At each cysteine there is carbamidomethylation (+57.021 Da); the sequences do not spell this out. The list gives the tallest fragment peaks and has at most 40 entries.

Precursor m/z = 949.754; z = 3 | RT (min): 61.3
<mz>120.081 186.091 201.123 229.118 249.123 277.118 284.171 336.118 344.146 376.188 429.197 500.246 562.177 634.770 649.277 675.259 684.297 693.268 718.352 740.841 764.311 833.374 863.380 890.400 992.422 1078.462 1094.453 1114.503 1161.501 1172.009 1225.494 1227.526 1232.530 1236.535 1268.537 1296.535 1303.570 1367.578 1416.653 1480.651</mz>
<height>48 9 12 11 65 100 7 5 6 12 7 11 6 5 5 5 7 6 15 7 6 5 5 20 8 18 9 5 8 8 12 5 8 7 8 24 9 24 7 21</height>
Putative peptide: FEVEDGYDLEAVLAAM[Oxidation]GMGDAFSEHK
Posterior probability: 80%
Competing matches: FEVEDGYDLEAVLAAMGM[Oxidation]GDAFSEHK (15%)
The fragments leave the site open.
Protein match: Serpin B13 (SERPINB13, Q9UIV8)
Residues: 288-313
Taxon: Homo sapiens
Fragment assignments (top candidate):
imm F: 120.081
EV-CO internal: 201.123
EV internal: 229.118
a2: 249.123
b2: 277.118
y2: 284.171
DGY internal: 336.118
VED internal: 344.146
b3: 376.188
DLEA internal: 429.197
y4: 500.246
y13++: 684.297
y6: 718.352
y14++: 740.841
y7: 833.374
y8: 890.400
y10: 1078.462
y21++: 1114.503
y11-CH4SO: 1161.501
y22++: 1172.009
y11: 1225.494
y23-H2O++: 1227.526
y12-CH4SO: 1232.530
y23++: 1236.535
b11: 1268.537
y12: 1296.535
y13-CH4SO: 1303.570
y14-CH4SO: 1416.653
y14: 1480.651

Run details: Sample: Homo sapiens. Digestion protease: trypsin. The technique used to fragment the peptides was HCD.